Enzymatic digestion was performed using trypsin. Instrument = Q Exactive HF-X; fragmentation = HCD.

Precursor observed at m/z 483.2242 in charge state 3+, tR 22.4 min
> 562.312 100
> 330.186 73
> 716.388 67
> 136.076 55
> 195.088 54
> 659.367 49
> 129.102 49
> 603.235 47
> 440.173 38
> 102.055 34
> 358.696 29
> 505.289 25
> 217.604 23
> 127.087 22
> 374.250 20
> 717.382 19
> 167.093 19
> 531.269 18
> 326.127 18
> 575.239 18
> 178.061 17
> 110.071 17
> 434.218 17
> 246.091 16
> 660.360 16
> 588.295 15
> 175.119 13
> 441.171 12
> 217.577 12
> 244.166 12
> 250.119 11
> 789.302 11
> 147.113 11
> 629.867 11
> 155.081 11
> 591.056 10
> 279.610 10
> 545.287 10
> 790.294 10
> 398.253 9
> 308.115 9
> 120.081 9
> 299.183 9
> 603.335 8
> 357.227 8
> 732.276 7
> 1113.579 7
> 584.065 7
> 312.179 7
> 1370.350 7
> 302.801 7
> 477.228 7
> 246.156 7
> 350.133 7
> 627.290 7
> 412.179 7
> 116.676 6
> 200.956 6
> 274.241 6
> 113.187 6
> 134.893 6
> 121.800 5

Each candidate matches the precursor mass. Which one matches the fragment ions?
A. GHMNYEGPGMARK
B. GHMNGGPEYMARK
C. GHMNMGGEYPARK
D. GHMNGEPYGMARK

A: GHMNYEGPGMARK. Ion types: b and y; matched: 15 for A, 7 for B, 6 for C and 8 for D.

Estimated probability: 0.99
Peaks accounted for: imm(E) 102.055, imm(H) 110.071, internal GP-CO 127.087, y1-H2O 129.102, imm(Y) 136.076, y1 147.113, internal GP 155.081, a2 167.093, b2 195.088, internal MN 246.091, b3-H2O 308.115, b3 326.127, y6 2+ 330.186, internal YEG 350.133, y3-NH3 357.227, y7 2+ 358.696, y3 374.250, a4 412.179, b4 440.173, y4 505.289, y5-NH3 545.287, y5 562.312, a5 575.239, b5 603.235, y11 2+ 627.290, y6 659.367, y7 716.388, b6 732.276, b7 789.302